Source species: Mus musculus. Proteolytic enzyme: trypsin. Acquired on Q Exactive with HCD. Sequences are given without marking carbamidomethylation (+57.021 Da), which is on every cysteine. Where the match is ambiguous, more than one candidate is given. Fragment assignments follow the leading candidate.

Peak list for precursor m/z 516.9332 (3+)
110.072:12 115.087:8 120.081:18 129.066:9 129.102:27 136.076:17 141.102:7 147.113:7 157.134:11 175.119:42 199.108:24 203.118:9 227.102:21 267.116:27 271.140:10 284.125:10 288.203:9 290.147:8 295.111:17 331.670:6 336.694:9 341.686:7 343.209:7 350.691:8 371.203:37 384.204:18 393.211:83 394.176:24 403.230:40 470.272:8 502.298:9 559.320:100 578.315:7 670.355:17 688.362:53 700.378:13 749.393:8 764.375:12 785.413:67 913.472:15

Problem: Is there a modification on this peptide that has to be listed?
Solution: Yes, it has oxidation on M1 and a diglycine remnant of ubiquitin on K4.

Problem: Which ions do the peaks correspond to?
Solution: 175.119 y1 +R | 290.147 y2 +D | 403.230 y3 +I | 502.298 y4 +V | 559.320 y5 +G | 688.362 y6 +E | 785.413 y7 +P | 393.211 y7 2+ | 913.472 y9 +GA | 578.315 y10 2+ +K(+114.04) | 295.111 b2 +M(+15.99)F | 394.176 b3 +V | 764.375 b6 +K(+114.04)GA | 670.355 y6-H2O | 384.204 y7-H2O 2+ | 700.378 b6-CH4SO | 267.116 a2 | 129.066 internal GA | 199.108 internal PE-CO | 227.102 internal PE | 284.125 internal PEG | 371.203 internal K(+114.04)GA | 470.272 internal VK(+114.04)GA | 120.081 imm F

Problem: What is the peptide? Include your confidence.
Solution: M(+15.99)FVK(+114.04)GAPEGVIDR [confident]

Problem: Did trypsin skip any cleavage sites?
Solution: It has none.

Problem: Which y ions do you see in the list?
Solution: y1, y2, y3, y4, y5, y6, y7, y9 and y10.

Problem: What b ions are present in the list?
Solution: b2, b3 and b6.